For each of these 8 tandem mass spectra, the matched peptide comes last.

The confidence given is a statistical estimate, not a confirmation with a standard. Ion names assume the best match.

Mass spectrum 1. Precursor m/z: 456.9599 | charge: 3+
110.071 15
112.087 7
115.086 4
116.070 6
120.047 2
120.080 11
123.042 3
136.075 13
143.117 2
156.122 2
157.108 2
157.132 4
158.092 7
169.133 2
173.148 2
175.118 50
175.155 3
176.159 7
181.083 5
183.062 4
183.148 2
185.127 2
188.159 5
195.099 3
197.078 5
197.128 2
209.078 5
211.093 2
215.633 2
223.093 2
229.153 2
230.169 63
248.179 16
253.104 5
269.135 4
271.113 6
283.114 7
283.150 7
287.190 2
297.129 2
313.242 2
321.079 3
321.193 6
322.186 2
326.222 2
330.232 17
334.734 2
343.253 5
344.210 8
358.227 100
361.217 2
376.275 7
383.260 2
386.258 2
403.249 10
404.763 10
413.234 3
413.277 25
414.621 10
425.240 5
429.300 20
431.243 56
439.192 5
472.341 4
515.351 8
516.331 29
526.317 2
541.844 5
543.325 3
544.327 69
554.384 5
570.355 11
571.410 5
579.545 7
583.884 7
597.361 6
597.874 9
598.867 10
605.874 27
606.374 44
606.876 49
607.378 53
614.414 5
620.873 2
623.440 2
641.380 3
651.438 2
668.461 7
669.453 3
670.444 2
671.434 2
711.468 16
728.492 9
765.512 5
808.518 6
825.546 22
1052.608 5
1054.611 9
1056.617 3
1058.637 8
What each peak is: 544.33 (b4); 230.17 (whole tag); 431.24 (b3); 175.12 (y1); 516.33 (a4); 413.28 (y5++); 825.55 (y5); 711.47 (y4-NH3); 404.76 (y5-NH3++); 403.25 (a3); 728.49 (y4); 515.35 (y2-NH3); 344.21 (b2); 158.09 (y1-NH3); 112.09 (immonium R-NH3); 808.52 (y5-NH3); 541.84 (y8++); 554.38 (int(PVK(+229.16))); 614.41 (y3-NH3); 413.23 (b3-H2O); 641.38 (b5); 287.19 (b1); 651.44 (int(PPVK(+229.16))); 526.32 (b4-H2O); 157.11 (y1-H2O)
Call: (+229.16)-GGSLPPVK(+229.16)R
Match confidence: firm, 99%
Next best: none
Measured neutral mass: 1367.858 Da | Residues the ladder does not order: P6-K8

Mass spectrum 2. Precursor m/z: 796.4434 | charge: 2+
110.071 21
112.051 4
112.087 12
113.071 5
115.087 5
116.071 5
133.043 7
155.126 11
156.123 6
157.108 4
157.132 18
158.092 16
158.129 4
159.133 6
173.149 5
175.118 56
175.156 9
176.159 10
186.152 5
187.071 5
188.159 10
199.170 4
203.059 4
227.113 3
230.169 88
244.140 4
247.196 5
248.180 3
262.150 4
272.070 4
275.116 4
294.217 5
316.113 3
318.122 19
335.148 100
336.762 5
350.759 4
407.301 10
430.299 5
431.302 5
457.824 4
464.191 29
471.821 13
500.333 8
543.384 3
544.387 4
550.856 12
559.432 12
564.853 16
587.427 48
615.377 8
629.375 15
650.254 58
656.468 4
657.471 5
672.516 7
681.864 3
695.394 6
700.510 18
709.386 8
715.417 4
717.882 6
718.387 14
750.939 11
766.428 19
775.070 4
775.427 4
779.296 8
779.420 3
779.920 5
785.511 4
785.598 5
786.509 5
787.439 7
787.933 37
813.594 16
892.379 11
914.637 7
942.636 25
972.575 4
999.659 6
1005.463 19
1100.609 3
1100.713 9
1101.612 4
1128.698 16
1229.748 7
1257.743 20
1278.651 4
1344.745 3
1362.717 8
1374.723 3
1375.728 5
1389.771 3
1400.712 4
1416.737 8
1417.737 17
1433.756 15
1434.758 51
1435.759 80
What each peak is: 335.15 (y2); 230.17 (whole tag); 650.25 (y5); 175.12 (y1); 587.43 (b1); 787.93 (parent-NH3++); 464.19 (y3); 942.64 (b4); 1257.74 (b7); 318.12 (y2-NH3); 1005.46 (y8); 700.51 (b2); 158.09 (y1-NH3); 1128.70 (b6); 564.85 (b6++); 813.59 (b3); 629.38 (b7++); 471.82 (b4++); 559.43 (a1); 112.09 (immonium R-NH3); 892.38 (y7); 709.39 (b8++); 500.33 (b5++); 779.30 (y6); 133.04 (immonium C(cam)); 1229.75 (a7); 672.52 (a2); 787.44 (parent-H2O++); 914.64 (a4); 999.66 (b5); 785.60 (a3); 187.07 (int(EG)); 157.11 (y1-H2O); 316.11 (int(EGE))
Call: (+229.16)-K(+229.16)LLEGEEC(+57.02)R
Match confidence: firm, 99%
Next best: none
Measured neutral mass: 1590.872 Da | Residues the ladder does not order: none

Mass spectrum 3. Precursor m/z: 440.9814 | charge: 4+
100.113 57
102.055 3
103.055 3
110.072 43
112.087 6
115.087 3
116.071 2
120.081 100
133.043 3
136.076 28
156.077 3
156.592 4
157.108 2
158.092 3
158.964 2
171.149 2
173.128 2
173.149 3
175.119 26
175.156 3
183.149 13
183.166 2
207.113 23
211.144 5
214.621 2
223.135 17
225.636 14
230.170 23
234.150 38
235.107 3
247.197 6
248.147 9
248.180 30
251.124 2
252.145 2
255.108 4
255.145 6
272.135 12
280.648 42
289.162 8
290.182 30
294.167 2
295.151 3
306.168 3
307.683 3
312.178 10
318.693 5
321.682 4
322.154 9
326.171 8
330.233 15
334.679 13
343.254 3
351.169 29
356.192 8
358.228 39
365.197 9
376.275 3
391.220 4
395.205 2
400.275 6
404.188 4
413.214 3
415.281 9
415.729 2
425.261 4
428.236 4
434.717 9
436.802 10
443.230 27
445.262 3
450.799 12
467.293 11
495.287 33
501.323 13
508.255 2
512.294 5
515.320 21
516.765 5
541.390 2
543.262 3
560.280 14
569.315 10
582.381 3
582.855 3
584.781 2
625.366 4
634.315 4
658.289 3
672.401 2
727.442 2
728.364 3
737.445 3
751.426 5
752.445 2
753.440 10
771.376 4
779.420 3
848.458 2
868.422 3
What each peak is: 120.08 (immonium F); 110.07 (immonium H); 280.65 (y4++); 358.23 (b1); 495.29 (b2); 443.23 (y7++); 175.12 (y1); 207.11 (int(FS-CO)); 230.17 (whole tag); 223.14 (y3++); 330.23 (a1); 183.15 (int(PL-CO)); 272.14 (y2-NH3); 467.29 (a2); 434.72 (y7-NH3++); 248.15 (b2++); 365.20 (b4++); 289.16 (y2); 356.19 (b4-H2O++); 326.17 (int(PLD)); 112.09 (immonium R-NH3); 516.77 (y8++); 211.14 (int(PL)); 771.38 (y6-NH3); 428.24 (y3-NH3); 321.68 (b3++); 868.42 (y7-NH3); 235.11 (int(FS)); 658.29 (y5-NH3); 543.26 (y4-NH3); 728.36 (b10-NH3++); 158.09 (y1-NH3); 445.26 (y3); 508.26 (y8-NH3++); 157.11 (y1-H2O); 214.62 (y3-NH3++)
Call: (+229.16)-QHFSFPLDDRNR
Match confidence: firm, 99%
Next best: none
Measured neutral mass: 1759.896 Da | Residues the ladder does not order: P6-D8

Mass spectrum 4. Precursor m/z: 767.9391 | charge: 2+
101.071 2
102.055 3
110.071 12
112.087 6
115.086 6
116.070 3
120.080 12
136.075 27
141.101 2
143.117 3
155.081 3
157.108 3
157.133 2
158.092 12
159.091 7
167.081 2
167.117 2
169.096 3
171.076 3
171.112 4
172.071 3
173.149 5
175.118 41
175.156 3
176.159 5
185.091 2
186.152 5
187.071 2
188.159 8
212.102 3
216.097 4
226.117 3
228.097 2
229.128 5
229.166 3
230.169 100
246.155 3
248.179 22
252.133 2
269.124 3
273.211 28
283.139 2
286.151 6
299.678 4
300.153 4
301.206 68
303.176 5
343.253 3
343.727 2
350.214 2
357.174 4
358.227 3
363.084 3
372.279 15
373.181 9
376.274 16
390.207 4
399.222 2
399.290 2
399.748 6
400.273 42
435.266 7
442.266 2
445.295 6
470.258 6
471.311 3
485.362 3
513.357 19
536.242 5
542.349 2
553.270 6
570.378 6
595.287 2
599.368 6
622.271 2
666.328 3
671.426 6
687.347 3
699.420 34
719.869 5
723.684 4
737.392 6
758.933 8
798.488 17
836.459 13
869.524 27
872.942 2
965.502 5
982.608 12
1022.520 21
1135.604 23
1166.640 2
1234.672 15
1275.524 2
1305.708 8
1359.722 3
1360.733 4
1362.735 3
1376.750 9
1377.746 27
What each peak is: 230.17 (whole tag); 301.21 (b1); 400.27 (b2); 175.12 (y1); 699.42 (b5); 273.21 (a1); 869.52 (b7); 136.08 (immonium Y); 1135.60 (y11); 1022.52 (y10); 513.36 (b3); 798.49 (b6); 1234.67 (y12); 372.28 (a2); 836.46 (y8); 158.09 (y1-NH3); 982.61 (b8); 373.18 (y4-NH3); 758.93 (parent-H2O++); 553.27 (y5); 570.38 (b4); 737.39 (y7); 112.09 (immonium R-NH3); 671.43 (a5); 286.15 (y3-NH3); 229.13 (y2-NH3); 536.24 (y5-NH3); 965.50 (y9); 303.18 (y3); 390.21 (y4); 171.11 (int(LG)); 357.17 (int(GEVA)); 300.15 (int(LGE)); 216.10 (int(SGA)); 157.11 (y1-H2O); 246.16 (y2); 485.36 (a3); 102.06 (immonium E); 143.12 (int(LG-CO)); 187.07 (int(GE)); 399.22 (int(VLGE))
Call: (+229.16)-AVLGEVALYSGAR
Match confidence: firm, 99%
Next best: none
Measured neutral mass: 1533.864 Da | Residues the ladder does not order: none

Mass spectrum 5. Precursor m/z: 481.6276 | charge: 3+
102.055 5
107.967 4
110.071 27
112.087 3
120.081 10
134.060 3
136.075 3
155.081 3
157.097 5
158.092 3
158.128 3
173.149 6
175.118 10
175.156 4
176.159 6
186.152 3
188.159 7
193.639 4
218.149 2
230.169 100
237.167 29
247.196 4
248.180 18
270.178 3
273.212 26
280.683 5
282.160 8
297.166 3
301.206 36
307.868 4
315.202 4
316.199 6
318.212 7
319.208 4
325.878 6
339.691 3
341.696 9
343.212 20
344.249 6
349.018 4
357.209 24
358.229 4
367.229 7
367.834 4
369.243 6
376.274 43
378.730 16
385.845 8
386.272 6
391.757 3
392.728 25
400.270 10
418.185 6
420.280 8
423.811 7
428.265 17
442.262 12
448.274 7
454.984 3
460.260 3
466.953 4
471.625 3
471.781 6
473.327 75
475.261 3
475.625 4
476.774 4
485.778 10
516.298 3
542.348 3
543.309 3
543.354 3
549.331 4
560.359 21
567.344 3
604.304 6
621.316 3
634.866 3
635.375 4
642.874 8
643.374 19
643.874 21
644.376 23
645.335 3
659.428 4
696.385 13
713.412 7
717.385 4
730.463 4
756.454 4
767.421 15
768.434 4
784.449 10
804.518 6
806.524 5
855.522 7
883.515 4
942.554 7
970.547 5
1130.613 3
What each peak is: 230.17 (whole tag); 473.33 (y2); 376.27 (y1); 237.17 (y2++); 392.73 (b5++); 357.21 (b4++); 560.36 (y3); 767.42 (b5-NH3); 696.39 (b4-NH3); 442.26 (b6++); 485.78 (b7++); 784.45 (b5); 855.52 (a6); 942.55 (a7); 713.41 (b4); 386.27 (b1); 102.06 (immonium E); 280.68 (y3++); 970.55 (b7); 659.43 (y4); 730.46 (y5); 883.52 (b6); 756.45 (a5); 475.63 (parent-H2O+++); 476.77 (b7-H2O++); 193.64 (b1++); 567.34 (b3-NH3); 542.35 (y3-H2O); 112.09 (immonium R-NH3)
Call: (+229.16)-RPTEAVSPK(+229.16)
Match confidence: firm, 99%
Next best: none
Measured neutral mass: 1441.861 Da | Residues the ladder does not order: P2-E4

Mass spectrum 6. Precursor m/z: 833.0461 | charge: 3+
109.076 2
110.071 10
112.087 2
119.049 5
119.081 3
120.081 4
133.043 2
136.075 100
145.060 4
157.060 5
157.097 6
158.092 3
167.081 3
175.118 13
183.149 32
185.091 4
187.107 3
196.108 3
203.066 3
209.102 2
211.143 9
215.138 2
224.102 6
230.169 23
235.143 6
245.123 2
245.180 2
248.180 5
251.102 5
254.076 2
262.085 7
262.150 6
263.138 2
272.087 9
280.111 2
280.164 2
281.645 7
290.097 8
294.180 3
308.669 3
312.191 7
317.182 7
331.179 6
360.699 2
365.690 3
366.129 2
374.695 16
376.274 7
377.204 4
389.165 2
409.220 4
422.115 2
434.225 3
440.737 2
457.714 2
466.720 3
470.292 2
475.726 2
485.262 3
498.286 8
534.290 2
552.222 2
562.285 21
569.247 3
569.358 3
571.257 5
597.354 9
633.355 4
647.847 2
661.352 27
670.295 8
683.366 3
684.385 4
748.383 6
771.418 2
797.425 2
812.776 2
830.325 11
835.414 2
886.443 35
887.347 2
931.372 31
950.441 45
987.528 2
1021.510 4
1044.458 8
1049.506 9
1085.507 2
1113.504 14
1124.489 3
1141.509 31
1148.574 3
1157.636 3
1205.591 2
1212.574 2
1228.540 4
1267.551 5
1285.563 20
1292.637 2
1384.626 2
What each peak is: 136.08 (immonium Y); 950.44 (b7); 886.44 (b7-CH4SO); 183.15 (int(PI-CO)); 931.37 (y7); 1141.51 (y9); 661.35 (b4); 230.17 (whole tag); 562.29 (b3); 1285.56 (y11); 1113.50 (b8); 175.12 (y1); 830.33 (y6); 211.14 (int(PI)); 597.35 (b4-CH4SO); 1049.51 (b8-CH4SO); 272.09 (int(SSD-H2O)); 290.10 (int(SSD)); 498.29 (b3-CH4SO); 670.30 (y5); 1044.46 (y8); 262.09 (int(TC(+57.02))); 312.19 (int(PIT)); 235.14 (int(YV-CO)); 748.38 (b5); 262.15 (y2); 157.10 (int(VG)); 571.26 (y9++); 1267.55 (y11-H2O); 377.20 (b1); 633.36 (a4); 1228.54 (y10); 684.39 (b5-CH4SO); 185.09 (int(SP)); 409.22 (y3); 120.08 (immonium F); 145.06 (int(GS)); 158.09 (y1-NH3); 569.25 (y4); 1148.57 (b9-CH4SO); 196.11 (y3-H2O++); 187.11 (int(VS)); 294.18 (int(PIT-H2O)); 203.07 (int(SD)); 167.08 (int(SP-H2O)); 1124.49 (y9-NH3); 434.23 (b2); 835.41 (b6); 1205.59 (b10-CH4SO); 1212.57 (b9); 1384.63 (y12); 133.04 (immonium C(cam)); 422.12 (int(C(+57.02)TC(+57.02))); 1085.51 (a8); 263.14 (int(YV)); 534.29 (a3); 552.22 (y4-NH3); 215.14 (int(IT)); 771.42 (b6-CH4SO); 366.13 (int(SDY)); 389.17 (int(VSSD)); 112.09 (immonium R-NH3); 245.12 (y2-NH3)
Call: (+229.16)-M(+15.99)GQVSSDYVGSPITC(+57.02)TC(+57.02)FSR
Match confidence: firm, 99%
Next best: none
Measured neutral mass: 2496.116 Da | Residues the ladder does not order: none

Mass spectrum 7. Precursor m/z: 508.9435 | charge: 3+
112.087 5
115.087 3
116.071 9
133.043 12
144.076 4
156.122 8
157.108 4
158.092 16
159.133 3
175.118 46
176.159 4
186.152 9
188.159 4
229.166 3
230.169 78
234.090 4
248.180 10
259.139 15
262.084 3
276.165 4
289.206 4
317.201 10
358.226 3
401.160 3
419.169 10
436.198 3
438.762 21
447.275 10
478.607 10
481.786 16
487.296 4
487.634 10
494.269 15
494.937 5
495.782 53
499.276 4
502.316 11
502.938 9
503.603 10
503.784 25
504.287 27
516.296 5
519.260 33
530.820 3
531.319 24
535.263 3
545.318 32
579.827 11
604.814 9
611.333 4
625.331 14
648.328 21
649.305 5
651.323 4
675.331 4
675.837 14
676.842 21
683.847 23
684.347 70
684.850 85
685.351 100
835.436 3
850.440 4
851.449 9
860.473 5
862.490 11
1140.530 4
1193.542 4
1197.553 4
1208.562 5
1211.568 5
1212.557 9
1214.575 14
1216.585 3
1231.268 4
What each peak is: 230.17 (whole tag); 495.78 (b5++); 175.12 (y1); 519.26 (b3); 545.32 (b6++); 504.29 (y6++ 13C); 503.78 (y6++); 438.76 (b4++); 158.09 (y1-NH3); 259.14 (y2-NH3); 625.33 (b7++); 133.04 (immonium C(cam)); 419.17 (y3-NH3); 317.20 (b1); 604.81 (y8++); 502.94 (parent-H2O+++); 649.31 (y5); 112.09 (immonium R-NH3); 276.17 (y2); 157.11 (y1-H2O); 289.21 (a1); 436.20 (y3); 535.26 (y4)
Call: (+229.16)-SSDK(+229.16)NVC(+57.02)TR
Match confidence: firm, 99%
Next best: none
Measured neutral mass: 1523.809 Da | Residues the ladder does not order: S2-D3

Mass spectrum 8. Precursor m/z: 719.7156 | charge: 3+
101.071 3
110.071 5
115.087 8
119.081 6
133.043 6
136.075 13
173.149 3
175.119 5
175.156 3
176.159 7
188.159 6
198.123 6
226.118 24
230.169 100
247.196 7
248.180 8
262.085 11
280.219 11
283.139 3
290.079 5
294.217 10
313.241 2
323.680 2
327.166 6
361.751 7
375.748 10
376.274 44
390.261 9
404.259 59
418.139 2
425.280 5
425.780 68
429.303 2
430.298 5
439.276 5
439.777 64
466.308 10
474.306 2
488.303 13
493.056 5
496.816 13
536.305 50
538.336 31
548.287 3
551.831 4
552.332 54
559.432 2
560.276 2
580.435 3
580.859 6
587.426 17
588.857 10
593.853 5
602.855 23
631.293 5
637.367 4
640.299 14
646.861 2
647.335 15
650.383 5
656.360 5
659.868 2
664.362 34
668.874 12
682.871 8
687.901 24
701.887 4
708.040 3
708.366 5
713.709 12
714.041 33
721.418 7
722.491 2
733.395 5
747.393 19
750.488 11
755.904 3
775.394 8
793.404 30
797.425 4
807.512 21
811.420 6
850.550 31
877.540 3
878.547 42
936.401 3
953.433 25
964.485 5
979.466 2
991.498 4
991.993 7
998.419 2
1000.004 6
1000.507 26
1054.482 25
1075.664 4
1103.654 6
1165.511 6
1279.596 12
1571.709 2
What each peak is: 230.17 (whole tag); 439.78 (b4++); 404.26 (b3++); 552.33 (b6++); 536.31 (y2); 376.27 (y1); 878.55 (b4); 664.36 (y3); 714.04 (parent-NH3+++); 850.55 (a4); 793.40 (y4); 953.43 (y5); 1054.48 (y6); 226.12 (int(PQ)); 602.86 (b7++); 807.51 (b3); 747.39 (b9++); 587.43 (b1); 647.34 (y3-NH3); 640.30 (y8++); 136.08 (immonium Y); 488.30 (b5++); 713.71 (parent-H2O+++); 1279.60 (y8); 262.09 (int(TC(+57.02))); 750.49 (b2); 375.75 (b2++); 294.22 (b1++); 682.87 (b8++); 775.39 (y4-H2O); 811.42 (b10++); 198.12 (int(PQ-CO)); 133.04 (immonium C(cam)); 1165.51 (y7-NH3); 1103.65 (b6); 327.17 (int(PQT)); 631.29 (y8-H2O++); 593.85 (b7-H2O++); 290.08 (int(C(+57.02)E)); 1075.66 (a6); 936.40 (y5-NH3); 101.07 (immonium Q); 722.49 (a2); 418.14 (int(C(+57.02)EQ)); 559.43 (a1)
Call: (+229.16)-K(+229.16)YGAPQTC(+57.02)EQC(+57.02)K(+229.16)
Match confidence: firm, 99%
Next best: none
Measured neutral mass: 2156.125 Da | Residues the ladder does not order: none

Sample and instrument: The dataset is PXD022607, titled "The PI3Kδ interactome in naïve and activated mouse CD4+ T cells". Taxon: Mus musculus. Sample details: material: CD4+ T cell blasts; extract: streptavidin affinity purification; mixed: p110δ-AviTag vs control pull-down, unstimulated vs TCR-stimulated. Cleaved with trypsin. Spectra were acquired by HCD fragmentation; the instrument was Q Exactive Plus.